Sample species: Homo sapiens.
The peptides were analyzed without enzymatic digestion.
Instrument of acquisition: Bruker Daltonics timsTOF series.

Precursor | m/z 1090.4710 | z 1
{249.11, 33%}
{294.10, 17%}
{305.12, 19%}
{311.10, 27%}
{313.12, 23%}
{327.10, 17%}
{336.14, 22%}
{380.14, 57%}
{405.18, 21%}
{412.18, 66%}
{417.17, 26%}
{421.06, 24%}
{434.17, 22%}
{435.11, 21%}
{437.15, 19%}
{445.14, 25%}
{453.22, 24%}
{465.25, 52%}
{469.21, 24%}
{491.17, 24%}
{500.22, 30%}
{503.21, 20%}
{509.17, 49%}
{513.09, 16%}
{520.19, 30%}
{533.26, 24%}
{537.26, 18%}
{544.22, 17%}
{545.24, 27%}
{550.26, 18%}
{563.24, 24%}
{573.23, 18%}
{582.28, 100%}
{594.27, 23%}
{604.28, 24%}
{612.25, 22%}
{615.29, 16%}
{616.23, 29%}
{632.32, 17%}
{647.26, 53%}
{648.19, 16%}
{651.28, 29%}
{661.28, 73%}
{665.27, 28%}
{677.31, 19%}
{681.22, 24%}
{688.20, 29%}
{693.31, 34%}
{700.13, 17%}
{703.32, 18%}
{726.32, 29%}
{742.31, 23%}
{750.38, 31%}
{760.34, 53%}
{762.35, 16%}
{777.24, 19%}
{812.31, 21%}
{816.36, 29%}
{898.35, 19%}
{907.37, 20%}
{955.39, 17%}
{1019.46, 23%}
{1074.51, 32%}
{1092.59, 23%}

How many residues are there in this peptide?
Length: 9 residues.

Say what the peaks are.
313.12: y2+, 380.14: b3+, 412.18: y3+, 469.21: y4+, 491.17: b4-H2O+, 509.17: b4+, 582.28: y5+, 661.28: b6-H2O+, 693.31: y6-H2O+, 760.34: b7-H2O+, 762.35: y7-CH4SO+, 907.37: b8-H2O+

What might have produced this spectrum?
TYDEIGVM(ox)F, probability 0.99